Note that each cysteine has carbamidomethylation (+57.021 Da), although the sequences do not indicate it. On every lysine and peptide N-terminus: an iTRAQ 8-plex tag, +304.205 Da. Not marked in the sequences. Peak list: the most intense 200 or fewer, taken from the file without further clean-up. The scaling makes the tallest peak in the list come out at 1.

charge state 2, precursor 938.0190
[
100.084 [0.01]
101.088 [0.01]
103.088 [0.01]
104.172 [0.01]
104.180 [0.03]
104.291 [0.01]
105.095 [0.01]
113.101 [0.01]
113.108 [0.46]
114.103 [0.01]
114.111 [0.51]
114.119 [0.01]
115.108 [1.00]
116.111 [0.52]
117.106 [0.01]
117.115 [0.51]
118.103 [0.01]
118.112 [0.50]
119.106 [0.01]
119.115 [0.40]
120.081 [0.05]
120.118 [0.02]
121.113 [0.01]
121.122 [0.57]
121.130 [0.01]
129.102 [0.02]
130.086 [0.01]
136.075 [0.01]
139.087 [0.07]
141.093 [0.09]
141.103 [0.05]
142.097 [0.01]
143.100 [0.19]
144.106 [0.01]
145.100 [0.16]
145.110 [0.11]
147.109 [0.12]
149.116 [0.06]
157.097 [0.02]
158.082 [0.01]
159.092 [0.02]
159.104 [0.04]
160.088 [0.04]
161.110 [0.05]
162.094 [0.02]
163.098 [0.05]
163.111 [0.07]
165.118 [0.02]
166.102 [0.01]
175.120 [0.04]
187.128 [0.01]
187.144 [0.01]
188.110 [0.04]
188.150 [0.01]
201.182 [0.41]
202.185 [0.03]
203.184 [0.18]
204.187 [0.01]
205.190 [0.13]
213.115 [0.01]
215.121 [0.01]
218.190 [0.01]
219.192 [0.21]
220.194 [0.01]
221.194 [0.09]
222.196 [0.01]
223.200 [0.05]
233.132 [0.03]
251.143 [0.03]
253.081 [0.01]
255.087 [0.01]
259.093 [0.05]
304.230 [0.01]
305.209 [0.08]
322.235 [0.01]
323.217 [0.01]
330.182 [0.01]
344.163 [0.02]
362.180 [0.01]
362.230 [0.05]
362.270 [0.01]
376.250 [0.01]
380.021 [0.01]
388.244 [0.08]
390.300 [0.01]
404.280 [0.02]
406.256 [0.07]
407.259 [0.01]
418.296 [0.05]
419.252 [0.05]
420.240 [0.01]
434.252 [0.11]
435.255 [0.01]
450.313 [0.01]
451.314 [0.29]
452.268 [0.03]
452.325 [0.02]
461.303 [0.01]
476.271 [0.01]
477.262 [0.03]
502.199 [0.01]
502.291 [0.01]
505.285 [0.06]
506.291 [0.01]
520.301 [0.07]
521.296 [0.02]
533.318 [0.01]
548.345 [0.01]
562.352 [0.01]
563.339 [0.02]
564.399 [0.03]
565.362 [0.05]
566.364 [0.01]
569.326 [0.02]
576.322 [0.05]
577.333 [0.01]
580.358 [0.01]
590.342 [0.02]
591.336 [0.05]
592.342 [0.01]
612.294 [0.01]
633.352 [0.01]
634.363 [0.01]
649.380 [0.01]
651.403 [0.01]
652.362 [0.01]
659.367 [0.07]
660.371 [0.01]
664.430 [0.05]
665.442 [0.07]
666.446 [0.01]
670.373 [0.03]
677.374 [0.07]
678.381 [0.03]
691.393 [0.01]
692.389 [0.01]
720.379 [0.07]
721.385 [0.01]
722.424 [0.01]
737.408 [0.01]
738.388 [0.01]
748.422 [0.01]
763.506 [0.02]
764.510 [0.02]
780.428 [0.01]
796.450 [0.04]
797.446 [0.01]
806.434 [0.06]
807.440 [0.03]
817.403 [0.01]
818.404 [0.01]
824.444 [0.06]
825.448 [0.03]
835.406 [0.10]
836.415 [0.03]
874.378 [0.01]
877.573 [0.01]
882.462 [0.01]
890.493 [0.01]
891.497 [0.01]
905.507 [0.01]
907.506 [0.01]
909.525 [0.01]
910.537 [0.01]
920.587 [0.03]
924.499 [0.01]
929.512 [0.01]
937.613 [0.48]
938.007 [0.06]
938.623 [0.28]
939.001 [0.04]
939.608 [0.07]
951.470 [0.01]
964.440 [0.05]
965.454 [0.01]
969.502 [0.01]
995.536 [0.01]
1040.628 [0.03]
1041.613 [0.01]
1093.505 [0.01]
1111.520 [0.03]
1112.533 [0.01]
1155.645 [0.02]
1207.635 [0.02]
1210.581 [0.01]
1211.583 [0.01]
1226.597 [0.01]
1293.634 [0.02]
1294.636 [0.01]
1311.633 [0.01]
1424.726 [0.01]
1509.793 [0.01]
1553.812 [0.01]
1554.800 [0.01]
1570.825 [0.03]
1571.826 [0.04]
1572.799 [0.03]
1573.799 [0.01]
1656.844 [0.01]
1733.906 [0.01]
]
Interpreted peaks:
| m/z | ion |
|---|---|
| 451.31 | y1 +K |
| 564.40 | y2 +I |
| 665.44 | y3 +T |
| 1040.63 | y6 +EFV |
| 1155.65 | y7 +N(deam) |
| 406.26 | b1 +T |
| 520.30 | b2 +N |
| 591.34 | b3 +A |
| 720.38 | b4 +E |
| 835.41 | b5 +N(deam) |
| 964.44 | b6 +E |
| 1111.52 | b7 +F |
| 1210.58 | b8 +V |
| 1311.63 | b9 +T |
| 1424.73 | b10 +I |
| 569.33 | y7-H2O^2+ |
| 502.29 | b2-H2O |
| 817.40 | b5-H2O |
| 1093.51 | b7-H2O |
| 1293.63 | b9-H2O |
| 563.34 | a3 |
| 929.51 | p-NH3^2+ |
| 938.01 | p^2+ |
| 305.21 | cleaved tag |
| 113.10 | tag reporter |
| 113.11 | tag reporter |
| 114.10 | tag reporter |
| 114.11 | tag reporter |
| 114.12 | tag reporter |
| 115.11 | tag reporter |
| 116.11 | tag reporter |
| 117.11 | tag reporter |
| 117.12 | tag reporter |
| 118.10 | tag reporter |
| 118.11 | tag reporter |
| 119.11 | tag reporter |
| 119.12 | tag reporter |
| 120.12 | tag reporter |
| 121.11 | tag reporter |
| 121.12 | tag reporter |
| 407.26 | b1 iso1 |
| 592.34 | b3 iso1 |
| 666.45 | y3 iso1 |
| 721.39 | b4 iso1 |
| 818.40 | b5-H2O iso1 |
| 836.42 | b5 iso1 |
| 1112.53 | b7 iso1 |
| 1211.58 | b8 iso1 |
| 1294.64 | b9-H2O iso1 |
Peptide candidates:
1. TNAEN(deam)EFVTIK (confidence 99%)
Modified residues: deamidation on N5 | Monoisotopic mass: 1874.0247 Da | Error: -0.7 ppm | Matched intensity: 52% | Source protein: Keratin, type II cytoskeletal 1 (KRT1, P04264) | Protein positions: 278-288 | Organism: Homo sapiens | Residues the ladder does not order: none

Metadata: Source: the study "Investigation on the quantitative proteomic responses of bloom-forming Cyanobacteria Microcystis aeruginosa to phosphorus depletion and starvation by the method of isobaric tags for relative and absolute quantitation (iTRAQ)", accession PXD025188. Sample origin: Microcystis aeruginosa. Sample conditions: strain: FACHB-905; material: cells; medium: BG-11 with varied phosphorus; time: 7 days; mixed conditions: phosphorus 5.4 mg/L (2 replicates), 0.054 mg/L (3 replicates), 0 mg/L (3 replicates); fraction: SCX fraction 6. Peptides were produced with trypsin as the protease. Recorded with HCD fragmentation (instrument: Q Exactive HF).